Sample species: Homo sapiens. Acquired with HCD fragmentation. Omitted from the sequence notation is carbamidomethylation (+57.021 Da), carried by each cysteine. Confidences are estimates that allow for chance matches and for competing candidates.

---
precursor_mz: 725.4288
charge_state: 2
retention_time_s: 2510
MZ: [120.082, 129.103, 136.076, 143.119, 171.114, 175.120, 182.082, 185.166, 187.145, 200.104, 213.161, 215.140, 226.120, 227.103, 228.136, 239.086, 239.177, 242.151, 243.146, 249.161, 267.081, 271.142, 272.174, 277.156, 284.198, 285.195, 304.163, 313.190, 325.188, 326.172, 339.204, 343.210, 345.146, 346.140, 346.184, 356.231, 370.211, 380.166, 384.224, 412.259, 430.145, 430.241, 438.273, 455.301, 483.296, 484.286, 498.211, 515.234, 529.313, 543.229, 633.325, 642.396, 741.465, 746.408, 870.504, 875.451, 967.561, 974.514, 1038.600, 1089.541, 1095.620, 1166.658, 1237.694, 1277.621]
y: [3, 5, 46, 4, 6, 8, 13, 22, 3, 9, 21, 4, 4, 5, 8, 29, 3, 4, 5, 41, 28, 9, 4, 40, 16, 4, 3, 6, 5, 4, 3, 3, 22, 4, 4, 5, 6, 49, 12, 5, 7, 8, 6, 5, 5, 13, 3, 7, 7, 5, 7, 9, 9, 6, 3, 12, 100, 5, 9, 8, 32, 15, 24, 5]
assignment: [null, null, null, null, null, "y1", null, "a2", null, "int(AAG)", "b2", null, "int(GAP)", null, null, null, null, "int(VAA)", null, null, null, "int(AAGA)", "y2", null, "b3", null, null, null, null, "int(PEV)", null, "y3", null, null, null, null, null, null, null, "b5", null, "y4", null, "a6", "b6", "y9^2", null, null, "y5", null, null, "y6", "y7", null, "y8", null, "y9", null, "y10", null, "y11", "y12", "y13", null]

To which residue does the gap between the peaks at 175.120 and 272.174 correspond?
The gap is 97.054, which matches proline (P), residue mass 97.053.

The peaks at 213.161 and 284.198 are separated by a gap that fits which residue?
A difference of 71.037 is observed; it matches alanine (A), residue mass 71.037.

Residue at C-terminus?
Arginine [R].

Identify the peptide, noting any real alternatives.
LVAAGAPEVLVSAPR (0.99)

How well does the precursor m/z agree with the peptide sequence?
By calculation the m/z is 725.4248, which means an error of +5.5 ppm.

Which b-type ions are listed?
b2, b3, b5 and b6.

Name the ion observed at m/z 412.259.
The m/z 412.259 peak is b5, meaning the first 5 residues (LVAAG), charge 1+.

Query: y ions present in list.
y1, y2, y3, y4, y5, y6, y7, y8, y9, y10, y11, y12 and y13.